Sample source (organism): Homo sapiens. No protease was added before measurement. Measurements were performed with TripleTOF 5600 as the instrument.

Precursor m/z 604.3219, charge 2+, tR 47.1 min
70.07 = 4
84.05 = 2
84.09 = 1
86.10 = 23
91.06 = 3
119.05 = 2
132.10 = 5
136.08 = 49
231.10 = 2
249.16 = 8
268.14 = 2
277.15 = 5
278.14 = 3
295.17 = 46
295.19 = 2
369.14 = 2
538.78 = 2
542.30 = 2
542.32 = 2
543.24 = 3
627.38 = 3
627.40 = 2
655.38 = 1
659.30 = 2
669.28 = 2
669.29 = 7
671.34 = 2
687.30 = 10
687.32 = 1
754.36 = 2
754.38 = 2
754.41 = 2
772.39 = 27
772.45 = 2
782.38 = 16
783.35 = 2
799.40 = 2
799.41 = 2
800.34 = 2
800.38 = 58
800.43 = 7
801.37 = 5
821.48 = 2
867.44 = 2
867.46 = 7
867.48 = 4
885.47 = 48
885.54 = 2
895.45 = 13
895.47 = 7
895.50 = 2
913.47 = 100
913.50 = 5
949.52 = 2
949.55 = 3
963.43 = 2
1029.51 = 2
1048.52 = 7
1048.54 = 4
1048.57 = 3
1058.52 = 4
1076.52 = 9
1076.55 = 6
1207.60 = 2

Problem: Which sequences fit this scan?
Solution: EEQRSGLIYL [firm]

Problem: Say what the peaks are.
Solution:
b8 913.47
b7 800.38
y2 295.17
a7 772.39
b7-H2O 782.38
b6 687.30
b8-H2O 895.47
b6-H2O 669.29
b9 1076.55
y2-H2O 277.15
y1 132.10
b9-H2O 1058.52
a9 1048.54
y8 949.55
b4 543.24
a2 231.10
y7 821.48
b9++ 538.78
b3-H2O 369.14
b7-NH3 783.35

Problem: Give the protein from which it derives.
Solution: DNA-binding protein Ikaros (IKZF1, Q13422), residues 405 to 414.

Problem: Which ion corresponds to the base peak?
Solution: The signal at m/z 913.47 corresponds to b8, namely the first 8 residues (EEQRSGLI), charge 1+.